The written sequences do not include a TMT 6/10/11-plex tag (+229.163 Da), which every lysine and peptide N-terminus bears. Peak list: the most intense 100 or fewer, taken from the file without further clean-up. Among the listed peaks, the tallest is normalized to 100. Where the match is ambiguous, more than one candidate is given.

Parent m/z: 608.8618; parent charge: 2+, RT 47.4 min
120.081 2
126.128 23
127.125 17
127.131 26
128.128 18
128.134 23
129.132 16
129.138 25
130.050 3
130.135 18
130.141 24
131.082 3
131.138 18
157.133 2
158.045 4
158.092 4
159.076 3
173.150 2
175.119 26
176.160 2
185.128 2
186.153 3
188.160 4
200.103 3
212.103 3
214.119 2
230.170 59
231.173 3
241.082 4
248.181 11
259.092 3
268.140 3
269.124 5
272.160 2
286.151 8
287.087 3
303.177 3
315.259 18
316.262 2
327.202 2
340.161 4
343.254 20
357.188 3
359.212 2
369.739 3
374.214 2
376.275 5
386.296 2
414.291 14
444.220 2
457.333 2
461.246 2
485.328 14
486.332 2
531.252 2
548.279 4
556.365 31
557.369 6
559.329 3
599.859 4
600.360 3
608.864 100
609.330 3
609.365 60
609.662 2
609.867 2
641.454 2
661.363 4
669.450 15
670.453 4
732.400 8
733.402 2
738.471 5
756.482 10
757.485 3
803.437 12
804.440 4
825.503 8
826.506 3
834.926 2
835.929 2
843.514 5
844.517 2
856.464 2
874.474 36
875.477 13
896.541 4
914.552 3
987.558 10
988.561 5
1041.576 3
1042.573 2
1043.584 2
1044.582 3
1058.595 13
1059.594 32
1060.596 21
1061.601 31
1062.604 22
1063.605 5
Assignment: IAAALSSAQR - 99%
Theoretical neutral mass: 1215.7138 Da
Precursor mass error: -3.9 ppm
Share of listed intensity explained: 77%
Bond coverage: 9 of 9
Protein match: Junctophilin (jp, Q966S5)
Precursor neutral mass: 1215.709 Da
Order not fixed by the main ion series: none
Peaks accounted for: 175.119 y1, 303.177 y2, 374.214 y3, 461.246 y4, 548.279 y5, 661.363 y6, 732.400 y7, 803.437 y8, 874.474 y9, 343.254 b1, 414.291 b2, 485.328 b3, 556.365 b4, 669.450 b5, 756.482 b6, 843.514 b7, 914.552 b8, 158.092 y1-NH3, 286.151 y2-NH3, 357.188 y3-NH3, 444.220 y4-NH3, 531.252 y5-NH3, 856.464 y9-H2O, 738.471 b6-H2O, 825.503 b7-H2O, 896.541 b8-H2O, 315.259 a1, 386.296 a2, 457.333 a3, 641.454 a5, 599.859 parent-H2O^2, 608.864 parent^2, 131.082 SA-CO internal, 157.133 AL-CO internal, 159.076 SA internal, 185.128 AL internal, 200.103 AQ internal, 214.119 AAA internal, 272.160 ALS internal, 327.202 AAAL internal, 230.170 tag ion, 126.128 tag reporter, 127.125 tag reporter, 127.131 tag reporter, 128.128 tag reporter, 128.134 tag reporter, 129.132 tag reporter, 129.138 tag reporter, 130.135 tag reporter, 130.141 tag reporter, 131.138 tag reporter, 231.173 tag ion iso1, 316.262 a1 iso1, 486.332 b3 iso1, 557.369 b4 iso1, 600.360 parent-H2O^2 iso1, 609.365 parent^2 iso1, 609.867 parent^2 iso2, 670.453 b5 iso1, 733.402 y7 iso1, 757.485 b6 iso1, 804.440 y8 iso1, 826.506 b7-H2O iso1, 844.517 b7 iso1, 875.477 y9 iso1

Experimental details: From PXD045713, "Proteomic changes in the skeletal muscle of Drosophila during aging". The sample originates from Drosophila melanogaster. Sample details: run type: fraction series; strain: w1118; material: thorax (skeletal muscle), male; mixed conditions: age 1 week and 8 weeks; fraction: 8. Peptides were produced with trypsin as the protease. The spectra come from Orbitrap Fusion, and fragmentation was by HCD.